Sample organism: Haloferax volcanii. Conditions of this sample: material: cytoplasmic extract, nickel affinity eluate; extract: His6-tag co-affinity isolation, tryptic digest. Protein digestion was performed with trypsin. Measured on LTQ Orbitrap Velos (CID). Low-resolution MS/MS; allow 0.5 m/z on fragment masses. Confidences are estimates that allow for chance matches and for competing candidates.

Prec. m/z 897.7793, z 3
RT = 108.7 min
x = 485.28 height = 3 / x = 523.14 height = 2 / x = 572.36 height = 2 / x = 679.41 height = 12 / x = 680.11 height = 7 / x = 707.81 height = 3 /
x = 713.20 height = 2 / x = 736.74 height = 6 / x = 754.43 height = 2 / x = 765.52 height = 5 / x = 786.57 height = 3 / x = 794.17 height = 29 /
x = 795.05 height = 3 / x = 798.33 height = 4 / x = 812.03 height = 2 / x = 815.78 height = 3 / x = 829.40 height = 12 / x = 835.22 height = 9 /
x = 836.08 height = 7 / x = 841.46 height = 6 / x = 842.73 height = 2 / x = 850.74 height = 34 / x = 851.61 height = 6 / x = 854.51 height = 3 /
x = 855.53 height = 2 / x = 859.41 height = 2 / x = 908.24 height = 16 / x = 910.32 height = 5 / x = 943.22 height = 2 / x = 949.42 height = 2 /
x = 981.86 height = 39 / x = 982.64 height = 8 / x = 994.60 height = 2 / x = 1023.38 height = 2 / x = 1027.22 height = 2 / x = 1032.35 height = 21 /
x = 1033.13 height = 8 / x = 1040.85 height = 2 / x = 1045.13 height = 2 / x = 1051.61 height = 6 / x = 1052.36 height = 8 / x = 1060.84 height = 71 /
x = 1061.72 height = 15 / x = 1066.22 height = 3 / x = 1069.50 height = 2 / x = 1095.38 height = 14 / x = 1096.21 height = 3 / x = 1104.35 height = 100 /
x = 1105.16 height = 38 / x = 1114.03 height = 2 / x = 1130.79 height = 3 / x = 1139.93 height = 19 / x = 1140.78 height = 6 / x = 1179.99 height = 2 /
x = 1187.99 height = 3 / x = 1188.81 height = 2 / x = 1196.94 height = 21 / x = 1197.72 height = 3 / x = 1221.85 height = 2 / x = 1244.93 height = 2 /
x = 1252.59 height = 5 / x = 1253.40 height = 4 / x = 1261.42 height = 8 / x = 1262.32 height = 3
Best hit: GLENASGTFDIGGDLTVHRLGFGAMR, 99%
Elemental formula: C116H183N35O37S
Explained intensity: 63%
Bonds covered: 10 of 25
Residues whose order the peaks leave open: G1-E3, G13-R26
Peak annotations:
485.28  b5+
679.41  y12++ or b20-H2O+++
765.52  y14++
794.17  y15++
835.22  y24-H2O+++
850.74  y16++
908.24  y17++
981.86  y18++
1032.35  y19++
1060.84  y20++
1095.38  y21-H2O++ or y21-NH3++
1104.35  y21++
1139.93  y22++
1196.94  y23++